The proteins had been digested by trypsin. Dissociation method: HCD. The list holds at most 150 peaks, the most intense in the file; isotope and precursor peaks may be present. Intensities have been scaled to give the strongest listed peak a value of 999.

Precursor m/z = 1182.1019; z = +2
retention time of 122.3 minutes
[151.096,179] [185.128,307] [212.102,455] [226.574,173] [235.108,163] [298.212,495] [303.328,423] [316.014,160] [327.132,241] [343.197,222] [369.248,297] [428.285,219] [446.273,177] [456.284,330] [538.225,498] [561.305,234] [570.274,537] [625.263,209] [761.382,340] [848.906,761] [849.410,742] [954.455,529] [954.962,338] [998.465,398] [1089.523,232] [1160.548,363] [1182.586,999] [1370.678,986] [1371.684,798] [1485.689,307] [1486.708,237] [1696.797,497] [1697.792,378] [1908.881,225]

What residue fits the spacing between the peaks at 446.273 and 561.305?
The interval measures 115.032 and matches aspartate (D), residue mass 115.027.

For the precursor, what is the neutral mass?
2362.189 Da, found by subtracting 1.00728 from the m/z and multiplying the difference by 2.

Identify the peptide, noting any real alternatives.
ALLASPNPNDPLANDVAEDWIK (confidence 99%)

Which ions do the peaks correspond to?
1370.678 y12; 1371.684 y12 13C; 848.906 y15++; 849.410 y15++ 13C; 954.455 y17++; 538.225 internal PNPND; 1696.797 y15; 298.212 b3; 212.102 internal PN; 1697.792 y15 13C; 1160.548 y10; 761.382 y6; 954.962 y17++ 13C; 456.284 b5; 185.128 b2; 1485.689 y13; 369.248 b4; 561.305 y4; 1089.523 y9; 428.285 a5; 446.273 y3